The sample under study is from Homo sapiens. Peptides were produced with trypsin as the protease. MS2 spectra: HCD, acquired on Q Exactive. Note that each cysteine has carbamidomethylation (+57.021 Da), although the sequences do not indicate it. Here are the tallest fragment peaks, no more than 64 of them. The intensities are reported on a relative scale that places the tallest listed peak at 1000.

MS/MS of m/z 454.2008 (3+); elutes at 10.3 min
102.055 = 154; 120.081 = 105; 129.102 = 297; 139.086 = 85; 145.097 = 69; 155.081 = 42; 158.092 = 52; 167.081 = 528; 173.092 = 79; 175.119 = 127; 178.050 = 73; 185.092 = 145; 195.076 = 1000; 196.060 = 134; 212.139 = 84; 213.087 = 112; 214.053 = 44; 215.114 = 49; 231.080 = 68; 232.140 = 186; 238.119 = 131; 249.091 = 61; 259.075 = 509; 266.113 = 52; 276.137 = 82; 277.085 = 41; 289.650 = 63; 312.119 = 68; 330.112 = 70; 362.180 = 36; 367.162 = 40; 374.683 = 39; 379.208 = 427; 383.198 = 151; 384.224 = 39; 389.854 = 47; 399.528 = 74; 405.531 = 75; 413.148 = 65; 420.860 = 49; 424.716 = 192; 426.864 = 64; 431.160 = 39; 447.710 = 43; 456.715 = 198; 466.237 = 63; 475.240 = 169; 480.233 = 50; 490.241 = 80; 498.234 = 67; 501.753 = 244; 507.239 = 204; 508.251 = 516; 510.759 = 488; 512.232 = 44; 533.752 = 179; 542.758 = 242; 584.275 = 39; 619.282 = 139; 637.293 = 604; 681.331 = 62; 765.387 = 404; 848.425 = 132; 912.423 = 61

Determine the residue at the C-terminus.
Arginine (R).

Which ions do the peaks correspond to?
102.055 a1, 120.081 immonium F, 145.097 int(AT-CO), 155.081 int(AT-H2O), 158.092 y1-NH3, 173.092 int(AT), 175.119 y1, 213.087 b2-CH4SO, 215.114 y2-NH3, 232.140 y2, 249.091 a2, 259.075 b2-H2O, 276.137 int(M[+15.9949]K), 277.085 b2, 330.112 b3-H2O, 362.180 y3-NH3, 374.683 y6-NH3(2+), 379.208 y3, 383.198 y6(2+), 424.716 y7-CH4SO(2+), 431.160 b4-H2O, 447.710 y7-H2O(2+), 456.715 y7(2+), 475.240 y8-CH4SO(2+), 490.241 y4-H2O, 498.234 y8-H2O(2+), 507.239 y8(2+), 508.251 y4, 510.759 y9-CH4SO(2+), 533.752 y9-H2O(2+), 542.758 y9(2+), 619.282 y5-H2O, 637.293 y5, 765.387 y6, 848.425 y7-CH4SO, 912.423 y7

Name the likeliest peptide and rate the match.
EM[+15.9949]ATM[+15.9949]KEEFGR
Certainty: 99%
Runners-up: none close

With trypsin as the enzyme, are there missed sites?
1 found, after K6.